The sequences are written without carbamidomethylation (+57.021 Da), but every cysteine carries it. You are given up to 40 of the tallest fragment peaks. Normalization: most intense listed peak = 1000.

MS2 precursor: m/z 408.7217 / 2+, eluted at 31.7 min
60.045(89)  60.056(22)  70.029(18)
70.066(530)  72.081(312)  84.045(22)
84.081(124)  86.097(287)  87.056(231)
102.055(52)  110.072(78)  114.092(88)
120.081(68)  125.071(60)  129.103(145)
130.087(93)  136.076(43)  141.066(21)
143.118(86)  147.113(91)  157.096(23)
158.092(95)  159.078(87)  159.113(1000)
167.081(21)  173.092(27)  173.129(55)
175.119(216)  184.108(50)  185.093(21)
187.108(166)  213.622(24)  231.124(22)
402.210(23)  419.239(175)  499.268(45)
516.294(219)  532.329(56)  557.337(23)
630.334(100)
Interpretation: SVNPPFR (confidence 98%)
Formula: C37H57N11O10
Calculated monoisotopic mass: 815.4290 Da
Error: -0.2 ppm
Share of listed intensity explained: 67%
Bond coverage: 4 of 6
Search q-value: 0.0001
Measured neutral mass: 815.429 Da
Residues the ladder does not order: S1-V2, P5-F6
Identified fragments:
ion	m/z
y1	175.12
y3	419.24
y4	516.29
y5	630.33
b2	187.11
y1-NH3	158.09
y3-NH3	402.21
y4-NH3	499.27
a1	60.05
a2	159.11
immonium P	70.07
immonium V	72.08
immonium N	87.06
immonium F	120.08

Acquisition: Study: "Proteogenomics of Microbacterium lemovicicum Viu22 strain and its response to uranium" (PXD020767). Biological source: Microbacterium sp. LEw-1055. Sample details: strain: Viu22. Enzyme: trypsin. The data come from Q Exactive HF.